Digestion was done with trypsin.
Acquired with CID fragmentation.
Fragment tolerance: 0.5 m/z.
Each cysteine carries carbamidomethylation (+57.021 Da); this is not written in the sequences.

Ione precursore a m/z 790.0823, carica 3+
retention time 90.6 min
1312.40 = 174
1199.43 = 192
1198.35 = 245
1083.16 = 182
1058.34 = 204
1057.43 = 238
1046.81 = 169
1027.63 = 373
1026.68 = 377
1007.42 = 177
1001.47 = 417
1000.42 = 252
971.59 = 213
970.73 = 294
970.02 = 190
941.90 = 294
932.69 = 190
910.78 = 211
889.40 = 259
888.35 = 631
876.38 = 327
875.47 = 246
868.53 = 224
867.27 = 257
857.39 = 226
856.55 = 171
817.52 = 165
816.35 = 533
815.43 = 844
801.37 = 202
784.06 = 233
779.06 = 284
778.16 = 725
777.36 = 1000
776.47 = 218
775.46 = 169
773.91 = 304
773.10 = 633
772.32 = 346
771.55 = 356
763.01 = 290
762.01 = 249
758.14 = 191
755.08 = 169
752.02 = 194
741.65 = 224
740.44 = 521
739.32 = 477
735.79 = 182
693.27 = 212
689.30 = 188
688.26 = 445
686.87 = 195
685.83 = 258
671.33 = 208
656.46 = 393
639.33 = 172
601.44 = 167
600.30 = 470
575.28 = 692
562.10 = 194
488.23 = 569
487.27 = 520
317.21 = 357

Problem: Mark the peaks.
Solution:
- y3, 317.21
- y5, 487.27
- y6, 600.30
- y7, 671.33
- y9, 815.43
- y11, 1000.42
- y12, 1057.43
- y15(2+), 685.83
- y21(2+), 1046.81
- b7, 867.27
- b10, 1198.35
- b11(2+), 656.46
- b14(2+), 777.36
- b18(2+), 941.90
- b19(2+), 970.02
- b20(2+), 1026.68
- b21(2+), 1083.16
- y18(2+) or y10-H2O, 868.53
- b18-H2O(2+) or y19(2+), 932.69
- prec-H2O(3+), 784.06
- y6+i, 601.44
- y9+i, 816.35
- b10+i, 1199.43

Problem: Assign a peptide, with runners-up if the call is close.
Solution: LYQVEYAMEAIGNAGSAIGILGK 99%